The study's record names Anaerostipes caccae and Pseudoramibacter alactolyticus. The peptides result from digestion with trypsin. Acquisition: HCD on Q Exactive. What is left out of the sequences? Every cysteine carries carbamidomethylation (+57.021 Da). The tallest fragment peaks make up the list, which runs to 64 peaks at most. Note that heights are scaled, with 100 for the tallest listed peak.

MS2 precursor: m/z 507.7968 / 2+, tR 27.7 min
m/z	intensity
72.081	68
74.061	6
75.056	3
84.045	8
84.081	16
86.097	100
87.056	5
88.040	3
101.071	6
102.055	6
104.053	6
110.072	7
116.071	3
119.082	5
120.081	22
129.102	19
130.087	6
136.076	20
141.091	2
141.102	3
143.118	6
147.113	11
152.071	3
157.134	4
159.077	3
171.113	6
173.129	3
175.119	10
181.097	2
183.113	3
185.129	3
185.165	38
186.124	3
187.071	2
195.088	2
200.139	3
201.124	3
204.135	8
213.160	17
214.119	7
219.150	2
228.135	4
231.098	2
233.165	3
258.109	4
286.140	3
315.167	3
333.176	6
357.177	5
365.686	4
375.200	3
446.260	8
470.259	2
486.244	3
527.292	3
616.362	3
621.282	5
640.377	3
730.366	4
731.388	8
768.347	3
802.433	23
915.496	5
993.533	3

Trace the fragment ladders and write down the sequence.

Precursor record: m/z 507.7968 | charge 2+ | neutral mass 1013.579 Da.

y-ion ladder, read starting at the C-terminus, from H2O plus a proton (19.018):
y1 147.113: +128.095 = K
y2 204.135: +57.022 = G
y3 333.176: +129.041 = E
y4 446.260: +113.084 = L/I
y6 616.362: +170.102 = a gap consistent with A + V, or G + L/I
y7 731.388: +115.026 = D
y8 802.433: +71.045 = A
From the last y ion to the intact peptide (MH+): 212.15 = a gap consistent with L/I + V

b series | from N-terminus | start H+ (1.007):
b2 213.160: +212.153 = a gap consistent with L/I + V
b? 470.259: +257.099 = a gap consistent with A + W, or C(+57.02) + P, or E + Q

Joining the ladders at b 470.259 and y 616.362: 71.03 = A
Joining the ladders at b 470.259 and y 446.260: 99.07 = V

Sequence with mass gaps: [gap 212.153]ADAVLEGK. L stands for leucine or isoleucine, which have the same mass.

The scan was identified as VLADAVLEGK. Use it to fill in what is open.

VL weighs 212.152, for the gap of 212.153.
Its calculated mass is 1013.576 Da, and the precursor gives 1013.579.

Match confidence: 0.99
Peak labels: 147.113 [y1]; 204.135 [y2]; 333.176 [y3]; 446.260 [y4]; 616.362 [y6]; 731.388 [y7]; 802.433 [y8]; 213.160 [b2]; 470.259 [b5]; 129.102 [y1-H2O]; 130.087 [y1-NH3]; 186.124 [y2-H2O]; 315.167 [y3-H2O]; 185.165 [a2]; 143.118 [AV-CO internal]; 157.134 [LA-CO internal]; 159.077 [AD-CO internal]; 171.113 [AV internal]; 185.129 [LA internal]; 187.071 [AD internal]; 258.109 [ADA internal]; 286.140 [DAV internal]; 357.177 [ADAV internal]; 72.081 [imm V]; 84.045 [imm E-H2O]; 84.081 [imm K-NH3]; 86.097 [imm L/I]; 88.040 [imm D]; 102.055 [imm E]